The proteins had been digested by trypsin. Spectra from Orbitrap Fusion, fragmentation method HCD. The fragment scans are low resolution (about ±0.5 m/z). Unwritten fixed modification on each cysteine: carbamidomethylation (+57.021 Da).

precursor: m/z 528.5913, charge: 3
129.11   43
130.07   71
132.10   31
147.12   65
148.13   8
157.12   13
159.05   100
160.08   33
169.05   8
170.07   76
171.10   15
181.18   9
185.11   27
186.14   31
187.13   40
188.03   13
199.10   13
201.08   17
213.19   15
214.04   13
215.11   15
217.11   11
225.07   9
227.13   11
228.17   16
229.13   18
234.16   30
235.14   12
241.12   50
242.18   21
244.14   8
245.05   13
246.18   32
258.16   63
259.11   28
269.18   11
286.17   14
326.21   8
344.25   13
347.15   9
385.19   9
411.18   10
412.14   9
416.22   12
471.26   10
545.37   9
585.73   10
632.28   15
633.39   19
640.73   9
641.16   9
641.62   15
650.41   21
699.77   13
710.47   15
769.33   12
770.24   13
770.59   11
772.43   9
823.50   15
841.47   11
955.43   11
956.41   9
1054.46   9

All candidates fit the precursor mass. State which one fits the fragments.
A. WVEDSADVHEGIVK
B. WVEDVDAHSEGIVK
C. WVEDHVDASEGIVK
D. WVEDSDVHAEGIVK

B, which is WVEDVDAHSEGIVK. Match counts for b and y ions: 8 for A, 12 for B, 9 for C and 8 for D.

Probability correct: 0.99
Ion assignments:
129.11 → y1-H2O+
147.12 → y1+
159.05 → imm. W
228.17 → y2-H2O+
229.13 → y2-NH3+
246.18 → y2+
258.16 → a2+
286.17 → b2+
385.19 → y7++
416.22 → y4+
545.37 → y5+
585.73 → y11++
632.28 → y6+
699.77 → y13++
710.47 → b13-H2O++
769.33 → y7+
955.43 → y9+
956.41 → y9+ 13C
1054.46 → y10+